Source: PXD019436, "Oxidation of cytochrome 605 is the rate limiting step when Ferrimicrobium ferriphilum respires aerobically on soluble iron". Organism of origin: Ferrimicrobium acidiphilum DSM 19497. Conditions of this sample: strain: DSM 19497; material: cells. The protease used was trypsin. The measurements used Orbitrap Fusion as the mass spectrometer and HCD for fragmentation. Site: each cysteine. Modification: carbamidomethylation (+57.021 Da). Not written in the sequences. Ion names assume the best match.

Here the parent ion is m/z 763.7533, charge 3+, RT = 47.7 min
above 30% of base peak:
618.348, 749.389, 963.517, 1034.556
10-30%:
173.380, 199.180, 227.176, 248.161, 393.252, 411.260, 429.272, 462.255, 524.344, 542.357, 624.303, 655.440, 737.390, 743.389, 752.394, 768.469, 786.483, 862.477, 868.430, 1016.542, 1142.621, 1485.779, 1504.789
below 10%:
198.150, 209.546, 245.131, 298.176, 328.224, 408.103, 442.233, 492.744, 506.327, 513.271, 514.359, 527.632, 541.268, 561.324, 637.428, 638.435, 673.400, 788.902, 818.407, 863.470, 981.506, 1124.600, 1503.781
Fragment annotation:
199.180,a2+
227.176,b2+
245.131,int(IM)
248.161,y2+
328.224,b3+
411.260,b4-H2O+
429.272,b4+
462.255,y4+
514.359,a5+
524.344,b5-H2O+
542.357,b5+
561.324,y5+
618.348,y6+
637.428,b6-H2O+
655.440,b6+
743.389,y15-H2O++
749.389,y7+
752.394,y15++
768.469,b7-H2O+
786.483,b7+
862.477,y8+
963.517,y9+
1016.542,y10-H2O+
1034.556,y10+
1124.600,b11-H2O+
1142.621,b11+
1485.779,y15-H2O+
1503.781,y15+
1504.789,y15+ 13C
Candidate: ILTTIIMPDSGLATIMGVDVTK
ID confidence: 99%
Chemical formula: C101H177N23O32S2 | Matched intensity: 77% | Source protein: Daunorubicin/doxorubicin resistance ATP-binding protein DrrA (drrA1, A0A0D8FWB1) | Location: 50-71 | Order not shown by the fragments: P8-G11, D19-V20, T21-K22